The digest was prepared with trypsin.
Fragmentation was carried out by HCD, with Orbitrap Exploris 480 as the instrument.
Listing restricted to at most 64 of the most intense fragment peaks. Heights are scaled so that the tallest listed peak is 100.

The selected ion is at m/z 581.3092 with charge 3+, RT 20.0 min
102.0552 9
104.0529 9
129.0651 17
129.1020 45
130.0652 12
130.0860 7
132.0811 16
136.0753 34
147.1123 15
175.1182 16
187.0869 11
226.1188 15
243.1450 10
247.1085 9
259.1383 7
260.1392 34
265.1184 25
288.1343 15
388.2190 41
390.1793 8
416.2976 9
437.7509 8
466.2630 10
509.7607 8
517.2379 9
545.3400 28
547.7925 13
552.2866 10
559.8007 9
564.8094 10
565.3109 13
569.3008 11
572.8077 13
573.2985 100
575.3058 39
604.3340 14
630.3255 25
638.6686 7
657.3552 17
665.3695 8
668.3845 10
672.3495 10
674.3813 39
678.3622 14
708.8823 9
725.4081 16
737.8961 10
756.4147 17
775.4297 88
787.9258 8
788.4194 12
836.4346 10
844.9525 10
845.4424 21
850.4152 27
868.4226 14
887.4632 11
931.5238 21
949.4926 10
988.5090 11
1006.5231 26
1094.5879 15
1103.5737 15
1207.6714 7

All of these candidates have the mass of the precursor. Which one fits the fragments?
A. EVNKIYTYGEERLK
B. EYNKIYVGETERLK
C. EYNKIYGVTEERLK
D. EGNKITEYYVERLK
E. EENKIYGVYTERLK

Choose C, EYNKIYGVTEERLK. b and y ions with a match: 4 for A, 13 for B, 16 for C, 4 for D and 4 for E.

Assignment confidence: very strong
Peak annotations: 147.1123 y1 | 416.2976 y3 | 545.3400 y4 | 674.3813 y5 | 775.4297 y6 | 388.2190 y6(2+) | 437.7509 y7(2+) | 931.5238 y8 | 466.2630 y8(2+) | 1094.5879 y9 | 547.7925 y9(2+) | 1207.6714 y10 | 604.3340 y10(2+) | 668.3845 y11(2+) | 725.4081 y12(2+) | 868.4226 b7 | 129.1020 y1-H2O | 130.0860 y1-NH3 | 657.3552 y5-NH3 | 517.2379 b4-H2O | 630.3255 b5-H2O | 850.4152 b7-H2O | 949.4926 b8-H2O | 102.0552 a1 | 265.1184 a2 | 575.3058 precursor-H2O(3+) | 243.1450 int NK | 136.0753 imm(Y)
Looks chimeric with: RGVCLQVMTR (2+, m/z 581.81): 175.1182 y1 | 756.4147 b7 | 887.4632 b8 | 988.5090 b9 | 1006.5231 y9